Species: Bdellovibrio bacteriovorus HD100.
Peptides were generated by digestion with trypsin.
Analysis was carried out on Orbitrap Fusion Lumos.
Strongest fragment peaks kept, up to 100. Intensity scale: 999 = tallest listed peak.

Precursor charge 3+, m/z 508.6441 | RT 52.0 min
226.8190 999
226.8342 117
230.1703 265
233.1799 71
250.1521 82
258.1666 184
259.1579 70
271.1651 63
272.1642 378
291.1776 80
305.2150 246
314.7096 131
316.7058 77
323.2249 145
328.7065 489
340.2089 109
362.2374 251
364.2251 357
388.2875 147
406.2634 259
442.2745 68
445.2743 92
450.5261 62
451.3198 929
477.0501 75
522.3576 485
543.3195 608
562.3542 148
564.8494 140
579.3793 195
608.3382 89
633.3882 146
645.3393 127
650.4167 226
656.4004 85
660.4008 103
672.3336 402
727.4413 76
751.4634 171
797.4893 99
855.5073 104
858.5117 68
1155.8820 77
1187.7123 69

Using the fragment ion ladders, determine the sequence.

The precursor is at m/z 508.6441, its charge is 3+, and its neutral mass is 1522.910 Da.

y ladder (C-terminus first), start = water + proton (19.018):
y1 451.3198: +432.3020 = K(+304.21)
y2 522.3576: +71.0378 = A
y3 650.4167: +128.0591 = Q
y4 797.4893: +147.0726 = F
Remainder from the last y ion to MH+: 726.43 = a gap, left open

From the N-terminus, the b series, with one proton (1.007) as its origin:
b1 406.2634: +405.2561 = T with the terminal +304.21
b2 543.3195: +137.0561 = H
b3 656.4004: +113.0809 = L/I
b4 727.4413: +71.0409 = A

The peptide in the match is [TMTpro]-THLAFQAK[TMTpro], at 1522.912 Da by calculation. The ladders do not distinguish L from I.

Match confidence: 99%
Fragment matches: 272.1642 (b2^2), 305.2150 (tag ion), 328.7065 (b3^2), 364.2251 (b4^2), 406.2634 (b1), 451.3198 (y1), 522.3576 (y2), 543.3195 (b2), 633.3882 (y3-17), 650.4167 (y3), 656.4004 (b3), 727.4413 (b4), 797.4893 (y4)